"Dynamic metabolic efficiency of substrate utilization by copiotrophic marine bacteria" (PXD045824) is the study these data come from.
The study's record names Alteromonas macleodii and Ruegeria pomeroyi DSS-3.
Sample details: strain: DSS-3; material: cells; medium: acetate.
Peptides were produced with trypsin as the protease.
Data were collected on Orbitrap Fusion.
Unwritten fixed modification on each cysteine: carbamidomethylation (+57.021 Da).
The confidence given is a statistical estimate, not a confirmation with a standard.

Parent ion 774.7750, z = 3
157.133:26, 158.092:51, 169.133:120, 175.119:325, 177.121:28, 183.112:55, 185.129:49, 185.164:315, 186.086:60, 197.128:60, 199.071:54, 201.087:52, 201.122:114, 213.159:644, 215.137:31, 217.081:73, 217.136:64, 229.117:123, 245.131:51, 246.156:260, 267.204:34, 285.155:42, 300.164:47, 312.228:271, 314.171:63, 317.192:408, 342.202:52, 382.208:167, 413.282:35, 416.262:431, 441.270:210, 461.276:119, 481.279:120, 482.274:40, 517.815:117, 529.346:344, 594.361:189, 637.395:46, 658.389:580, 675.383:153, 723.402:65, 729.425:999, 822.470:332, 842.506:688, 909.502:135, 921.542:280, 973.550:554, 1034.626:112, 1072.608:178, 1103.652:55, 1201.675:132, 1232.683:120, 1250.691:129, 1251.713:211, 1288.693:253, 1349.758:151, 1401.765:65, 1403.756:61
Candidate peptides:
* VLVEPVGQVLSEVMLAELVAAR [confident, 99%]
Modified residues: none
Calculated monoisotopic mass: 2321.3029 Da
Bond coverage: 17 of 21
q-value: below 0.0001
Protein: XdhC/CoxI family protein (SPO2640, Q5LQ56)
Location: 104-125
Peak identities: 175.119 = y1, 246.156 = y2, 317.192 = y3, 416.262 = y4, 529.346 = y5, 658.389 = y6, 729.425 = y7, 842.506 = y8, 973.550 = y9, 1072.608 = y10, 1288.693 = y12, 1401.765 = y13, 213.159 = b2, 312.228 = b3, 441.270 = b4, 637.395 = b6, 822.470 = b8, 921.542 = b9, 1034.626 = b10, 1250.691 = b12, 1349.758 = b13, 158.092 = y1-NH3, 300.164 = y3-NH3, 1103.652 = b11-H2O, 1232.683 = b12-H2O, 185.164 = a2, 157.133 = internal LA-CO, 169.133 = internal PV-CO, 183.112 = internal LS-H2O, 185.129 = internal LA, 186.086 = internal GQ, 197.128 = internal PV, 199.071 = internal SE-H2O, 201.087 = internal AE, 201.122 = internal LS, 217.081 = internal SE, 217.136 = internal ML-CO, 229.117 = internal VE, 245.131 = internal ML, 285.155 = internal VGQ, 314.171 = internal LAE, 342.202 = internal LVE, 382.208 = internal PVGQ, 481.279 = internal PVGQV, 594.361 = internal PVGQVL